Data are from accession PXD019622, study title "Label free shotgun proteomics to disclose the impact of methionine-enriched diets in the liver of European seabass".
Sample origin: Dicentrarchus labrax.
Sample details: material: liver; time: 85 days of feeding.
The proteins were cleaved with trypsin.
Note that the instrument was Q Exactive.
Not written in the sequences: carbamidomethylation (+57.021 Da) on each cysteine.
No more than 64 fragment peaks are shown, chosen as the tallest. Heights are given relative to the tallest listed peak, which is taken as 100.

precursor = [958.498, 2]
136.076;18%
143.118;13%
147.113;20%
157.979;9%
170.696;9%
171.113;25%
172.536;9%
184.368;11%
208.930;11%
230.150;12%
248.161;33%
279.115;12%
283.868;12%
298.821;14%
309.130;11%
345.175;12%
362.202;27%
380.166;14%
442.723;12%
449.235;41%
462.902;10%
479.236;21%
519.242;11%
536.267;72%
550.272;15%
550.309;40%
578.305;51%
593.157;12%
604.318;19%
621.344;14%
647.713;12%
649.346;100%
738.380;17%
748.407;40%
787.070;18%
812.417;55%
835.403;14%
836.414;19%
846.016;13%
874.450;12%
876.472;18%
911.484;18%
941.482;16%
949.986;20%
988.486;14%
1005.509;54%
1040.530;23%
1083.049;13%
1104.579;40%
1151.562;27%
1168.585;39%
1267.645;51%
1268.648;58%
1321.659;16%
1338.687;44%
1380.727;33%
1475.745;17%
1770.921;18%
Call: VAVGNHAVQEVYLSSNTK (0.99)
Mods: none; Chemical formula: C83H134N24O28; Monoisotopic mass: 1914.9799 Da; Bonds covered: 14 of 17
Fragment matches:
136.076  imm. Y
143.118  a2
147.113  y1
171.113  b2
230.150  y2-H2O
248.161  y2
309.130  internal GNH
345.175  y3-NH3
362.202  y3
380.166  internal GNHA
449.235  y4
519.242  y5-NH3
536.267  y5
550.309  a6
578.305  b6
621.344  a7
649.346  b7
738.380  y13^2
748.407  b8
812.417  y7
876.472  b9
911.484  y8
949.986  precursor-NH3^2
988.486  b10-NH3
1005.509  b10
1040.530  y9
1104.579  b11
1151.562  y10-NH3
1168.585  y10
1267.645  b12
1268.648  b12 M+1
1321.659  y12-NH3
1338.687  y12
1380.727  b13
1475.745  y13